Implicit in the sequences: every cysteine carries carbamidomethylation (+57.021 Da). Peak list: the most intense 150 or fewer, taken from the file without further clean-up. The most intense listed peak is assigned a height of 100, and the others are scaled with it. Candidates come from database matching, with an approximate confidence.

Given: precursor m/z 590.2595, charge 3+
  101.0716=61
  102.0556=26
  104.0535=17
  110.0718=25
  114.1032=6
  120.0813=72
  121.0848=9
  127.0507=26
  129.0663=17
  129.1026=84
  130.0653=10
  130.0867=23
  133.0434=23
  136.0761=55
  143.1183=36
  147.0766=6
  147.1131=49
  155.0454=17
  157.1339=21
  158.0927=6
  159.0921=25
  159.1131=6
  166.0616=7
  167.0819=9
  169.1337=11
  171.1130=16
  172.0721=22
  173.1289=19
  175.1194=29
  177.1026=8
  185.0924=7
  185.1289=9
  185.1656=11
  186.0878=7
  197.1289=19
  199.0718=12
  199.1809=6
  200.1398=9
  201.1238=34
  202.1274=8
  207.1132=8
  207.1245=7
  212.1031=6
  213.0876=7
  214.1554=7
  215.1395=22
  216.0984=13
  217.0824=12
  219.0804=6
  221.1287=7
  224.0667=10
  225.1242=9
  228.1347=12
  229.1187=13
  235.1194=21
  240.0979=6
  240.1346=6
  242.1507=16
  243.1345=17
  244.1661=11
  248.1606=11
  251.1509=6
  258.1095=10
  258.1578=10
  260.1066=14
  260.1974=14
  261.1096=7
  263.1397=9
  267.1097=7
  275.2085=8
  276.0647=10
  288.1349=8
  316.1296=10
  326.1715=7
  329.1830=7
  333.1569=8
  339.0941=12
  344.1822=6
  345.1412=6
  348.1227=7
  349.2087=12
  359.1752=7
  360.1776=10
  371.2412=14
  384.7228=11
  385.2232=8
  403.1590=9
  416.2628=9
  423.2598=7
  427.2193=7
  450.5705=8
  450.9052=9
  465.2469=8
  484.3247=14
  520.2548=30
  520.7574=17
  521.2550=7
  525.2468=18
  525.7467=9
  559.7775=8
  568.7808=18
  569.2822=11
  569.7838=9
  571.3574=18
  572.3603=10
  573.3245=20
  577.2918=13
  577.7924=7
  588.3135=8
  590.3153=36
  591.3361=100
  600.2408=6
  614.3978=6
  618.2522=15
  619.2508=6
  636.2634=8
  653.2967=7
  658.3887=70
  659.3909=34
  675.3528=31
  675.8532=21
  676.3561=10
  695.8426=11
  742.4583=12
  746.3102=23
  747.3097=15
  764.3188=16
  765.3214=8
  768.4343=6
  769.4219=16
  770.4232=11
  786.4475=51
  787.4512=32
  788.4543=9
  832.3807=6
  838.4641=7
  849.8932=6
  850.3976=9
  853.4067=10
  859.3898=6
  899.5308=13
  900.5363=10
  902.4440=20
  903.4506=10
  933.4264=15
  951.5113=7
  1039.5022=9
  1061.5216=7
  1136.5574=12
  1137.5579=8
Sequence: GNCDWPHGYCVYIK, 0.90
Chemical formula: C79H109N21O22S2 | Calculated monoisotopic mass: 1767.7497 Da | Precursor mass error: +3.9 ppm | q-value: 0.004 | Protein match: Small cysteine-rich protein 2-like (Ate-SCRiP, A0A3P8MJV5) | Specificity: one end was not made by the enzyme | Order taken from the database: G1-N2, C3-W5, G8-V11
Interpreted peaks: [(147.1131, "y1"), (260.1974, "y2"), (423.2598, "y3"), (902.4440, "y7"), (1039.5022, "y8"), (520.2548, "y8^2"), (1136.5574, "y9"), (568.7808, "y9^2"), (172.0721, "b2"), (129.1026, "y1-H2O"), (130.0867, "y1-NH3"), (155.0454, "b2-NH3"), (110.0718, "imm(H)"), (133.0434, "imm(C(cam))"), (136.0761, "imm(Y)"), (159.0921, "imm(W)"), (520.7574, "y8^2 isotope"), (521.2550, "y8^2 2nd isotope"), (569.2822, "y9^2 isotope"), (569.7838, "y9^2 2nd isotope"), (903.4506, "y7 isotope"), (1137.5579, "y9 isotope")]

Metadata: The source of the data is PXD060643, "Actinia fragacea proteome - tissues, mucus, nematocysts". Species sampled: Actinia fragacea. Recorded for this sample: extract: SDT buffer protein extract, trypsin digest. The digest was prepared with trypsin. The mass spectrometer used was Q Exactive HF, with HCD as the fragmentation method.